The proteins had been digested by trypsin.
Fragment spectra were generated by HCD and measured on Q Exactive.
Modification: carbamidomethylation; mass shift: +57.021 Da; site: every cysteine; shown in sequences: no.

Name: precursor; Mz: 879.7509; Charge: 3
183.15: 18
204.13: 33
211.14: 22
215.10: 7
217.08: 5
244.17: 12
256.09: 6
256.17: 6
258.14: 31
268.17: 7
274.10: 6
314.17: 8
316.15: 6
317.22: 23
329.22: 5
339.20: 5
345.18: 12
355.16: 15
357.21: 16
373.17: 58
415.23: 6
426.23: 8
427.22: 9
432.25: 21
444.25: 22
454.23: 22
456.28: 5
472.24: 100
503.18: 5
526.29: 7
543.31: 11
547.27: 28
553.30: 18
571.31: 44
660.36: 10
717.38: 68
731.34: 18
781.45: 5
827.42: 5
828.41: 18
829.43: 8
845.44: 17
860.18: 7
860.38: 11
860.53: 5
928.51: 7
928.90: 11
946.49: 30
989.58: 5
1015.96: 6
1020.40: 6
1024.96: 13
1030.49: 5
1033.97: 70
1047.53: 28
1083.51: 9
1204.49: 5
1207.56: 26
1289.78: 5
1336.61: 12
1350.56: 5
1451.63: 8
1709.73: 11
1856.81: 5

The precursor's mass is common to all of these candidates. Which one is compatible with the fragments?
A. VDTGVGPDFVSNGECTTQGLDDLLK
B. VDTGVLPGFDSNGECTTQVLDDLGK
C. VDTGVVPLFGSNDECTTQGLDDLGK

Choice C (VDTGVVPLFGSNDECTTQGLDDLGK). Matched b and y ions stand at 5 for A, 11 for B and 24 for C.

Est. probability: 99%
What each peak is:
- 183.15: int PL-CO
- 204.13: y2
- 211.14: int PL
- 215.10: b2
- 217.08: int DT
- 256.09: int DTG-H2O
- 256.17: int GVV
- 258.14: int TGV
- 274.10: int DTG
- 316.15: b3
- 317.22: y3
- 345.18: a4
- 355.16: b4-H2O
- 357.21: int TGVV
- 373.17: b4
- 415.23: int PLFG
- 432.25: y4
- 444.25: a5
- 454.23: b5-H2O
- 472.24: b5
- 543.31: a6
- 547.27: y5
- 553.30: b6-H2O
- 571.31: b6
- 660.36: y6
- 717.38: y7
- 781.45: b8
- 827.42: y8-H2O
- 828.41: y8-NH3
- 845.44: y8
- 928.51: b9
- 928.90: y17++
- 946.49: y9
- 1024.96: y19-H2O++
- 1033.97: y19++
- 1047.53: y10
- 1083.51: y20++
- 1207.56: y11
- 1336.61: y12
- 1451.63: y13
- 1709.73: y16
- 1856.81: y17